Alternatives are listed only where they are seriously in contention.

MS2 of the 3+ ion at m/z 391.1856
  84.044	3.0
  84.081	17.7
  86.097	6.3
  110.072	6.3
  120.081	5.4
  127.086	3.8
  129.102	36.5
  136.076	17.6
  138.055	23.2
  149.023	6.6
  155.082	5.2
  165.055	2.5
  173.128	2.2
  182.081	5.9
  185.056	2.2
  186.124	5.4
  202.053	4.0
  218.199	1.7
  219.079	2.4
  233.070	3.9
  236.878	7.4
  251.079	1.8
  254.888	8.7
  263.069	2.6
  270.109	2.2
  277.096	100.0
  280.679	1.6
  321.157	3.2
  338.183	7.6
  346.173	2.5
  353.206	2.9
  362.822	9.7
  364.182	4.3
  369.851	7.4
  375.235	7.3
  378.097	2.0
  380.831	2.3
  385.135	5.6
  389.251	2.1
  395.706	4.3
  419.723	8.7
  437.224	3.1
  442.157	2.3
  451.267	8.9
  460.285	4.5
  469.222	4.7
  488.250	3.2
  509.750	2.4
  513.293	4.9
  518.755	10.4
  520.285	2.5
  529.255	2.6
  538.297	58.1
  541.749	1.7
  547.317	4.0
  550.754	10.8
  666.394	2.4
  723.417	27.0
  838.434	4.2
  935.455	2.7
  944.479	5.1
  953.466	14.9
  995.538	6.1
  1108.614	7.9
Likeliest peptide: AM(ox)DDGKSIRY (confidence 99%)
Calculated mass: 1170.5339 Da; Bond coverage: 9 of 9; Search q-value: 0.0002; From protein: Unconventional myosin-IXa (MYO9A, B2RTY4); Location: 1913-1922; Protein's organism: Homo sapiens
Fragment annotation: y1 = 182.081, y2 = 338.183, y3 = 451.267, y4 = 538.297, y5 = 666.394, y6 = 723.417, y7 = 838.434, y7++ = 419.723, y8 = 953.466, y9++ = 550.754, b2 = 219.079, y2-NH3 = 321.157, y4-H2O = 520.285, y6-H2O++ = 353.206, y8-H2O = 935.455, y9-CH4SO++ = 518.755, y9-H2O++ = 541.749, b2-CH4SO = 155.082, b3-CH4SO = 270.109, b4-CH4SO = 385.135, b5-CH4SO = 442.157, precursor-CH4SO+++ = 369.851, M(ox)DD internal = 378.097, immonium K-NH3 = 84.081, immonium L/I = 86.097, immonium Y = 136.076
Apparently also in the isolation window: M(ox)PRQPSATRL (3+), giving y3 = 389.251, y4 = 460.285, b4 = 529.255, y5 = 547.317

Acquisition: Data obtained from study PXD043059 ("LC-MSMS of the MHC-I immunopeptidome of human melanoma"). Species sampled: Homo sapiens. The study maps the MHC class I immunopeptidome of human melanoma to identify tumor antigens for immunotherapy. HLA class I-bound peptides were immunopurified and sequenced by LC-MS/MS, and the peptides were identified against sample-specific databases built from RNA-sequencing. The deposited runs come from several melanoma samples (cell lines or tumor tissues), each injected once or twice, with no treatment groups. Sample details: extract: MHC class I immunoprecipitated peptides. The workflow contained no protease digestion step. Tandem mass spectra were obtained on orbitrap.